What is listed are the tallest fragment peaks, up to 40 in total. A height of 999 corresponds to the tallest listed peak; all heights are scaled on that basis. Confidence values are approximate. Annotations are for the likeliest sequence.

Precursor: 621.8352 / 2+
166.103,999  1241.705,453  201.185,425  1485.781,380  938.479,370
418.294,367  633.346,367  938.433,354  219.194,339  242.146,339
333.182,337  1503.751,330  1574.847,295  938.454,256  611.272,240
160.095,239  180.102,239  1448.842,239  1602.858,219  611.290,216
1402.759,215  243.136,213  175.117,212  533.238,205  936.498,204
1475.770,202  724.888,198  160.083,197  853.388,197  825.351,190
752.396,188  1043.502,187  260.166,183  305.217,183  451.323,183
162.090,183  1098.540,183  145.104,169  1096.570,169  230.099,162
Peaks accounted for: 175.117 (y1); 333.182 (y3); 418.294 (b1); 611.272 (y5)
Putative peptide: (+304.21)-LVDYDSAR (probable, 90%)
PTMs: an iTRAQ 8-plex tag on the N-terminus
Formula: C47[13C]7H87N14[15N]O18
Mass error: -0.0 ppm
Share of listed intensity explained: 11%
Bond coverage: 4 of 7

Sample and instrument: The biological material was derived from Felis catus. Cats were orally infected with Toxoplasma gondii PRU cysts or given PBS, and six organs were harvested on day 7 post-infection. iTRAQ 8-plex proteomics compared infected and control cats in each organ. Conditions of this sample: time: 7 days post-infection. Digestion was done with trypsin. The spectra were recorded on TripleTOF 5600.